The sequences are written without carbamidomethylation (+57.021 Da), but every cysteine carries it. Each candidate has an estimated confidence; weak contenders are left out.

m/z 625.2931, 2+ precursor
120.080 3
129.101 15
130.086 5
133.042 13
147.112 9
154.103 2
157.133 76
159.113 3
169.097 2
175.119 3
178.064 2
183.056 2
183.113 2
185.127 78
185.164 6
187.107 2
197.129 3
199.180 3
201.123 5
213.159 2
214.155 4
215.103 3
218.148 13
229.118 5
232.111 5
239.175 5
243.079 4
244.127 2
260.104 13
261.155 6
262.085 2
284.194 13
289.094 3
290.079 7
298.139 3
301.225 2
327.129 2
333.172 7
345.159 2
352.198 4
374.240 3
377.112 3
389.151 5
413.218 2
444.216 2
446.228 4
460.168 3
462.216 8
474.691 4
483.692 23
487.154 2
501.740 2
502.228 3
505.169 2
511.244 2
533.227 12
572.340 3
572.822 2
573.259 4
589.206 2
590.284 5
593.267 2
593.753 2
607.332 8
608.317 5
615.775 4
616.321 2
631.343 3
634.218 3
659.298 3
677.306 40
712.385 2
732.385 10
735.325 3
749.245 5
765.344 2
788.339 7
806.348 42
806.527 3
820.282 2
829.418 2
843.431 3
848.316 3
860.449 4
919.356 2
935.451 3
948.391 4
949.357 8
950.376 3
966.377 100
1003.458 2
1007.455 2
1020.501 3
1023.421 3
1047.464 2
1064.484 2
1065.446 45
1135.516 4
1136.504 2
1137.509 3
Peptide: ALVCESQEDAK
Reliability: firm, 99%
Also possible: none in contention
PTMs: only the fixed ones; Formula: C50H84N14O21S; Theoretical neutral mass: 1248.5656 Da; Intensity explained: 73%; Bond coverage: 8 of 10; Organism: Caenorhabditis elegans; Peptide ends: one end was not made by the enzyme; Order taken from the database: A1-L2, S6-Q7
Labelled peaks:
m/z 966.377: y8
m/z 185.127: b2
m/z 157.133: a2
m/z 1065.446: y9
m/z 806.348: y7
m/z 677.306: y6
m/z 483.692: y8++
m/z 129.101: y1-H2O
m/z 260.104: internal VC
m/z 218.148: y2
m/z 284.194: b3
m/z 133.042: imm C(cam)
m/z 533.227: y9++
m/z 147.112: y1
m/z 949.357: y8-NH3
m/z 462.216: y4
m/z 788.339: y7-H2O
m/z 333.172: y3
m/z 290.079: internal CE
m/z 185.164: internal LV-CO
m/z 232.111: internal VC-CO
m/z 130.086: y1-NH3
m/z 201.123: y2-NH3
m/z 474.691: y8-H2O++
m/z 460.168: internal SQED
m/z 502.228: internal LVCE
m/z 659.298: y6-H2O
m/z 377.112: internal CES
m/z 262.085: internal CE-CO
m/z 505.169: internal CESQ
m/z 213.159: internal LV

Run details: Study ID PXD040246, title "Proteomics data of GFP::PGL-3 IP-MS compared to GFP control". The sample was prepared from Caenorhabditis elegans. Recorded for this sample: material: embryos; treatment: heat stress (26 °C); extract: GFP-Trap immunoprecipitation. Proteolytic enzyme: trypsin. The mass spectrometer used was Orbitrap Exploris 480, with HCD as the fragmentation method.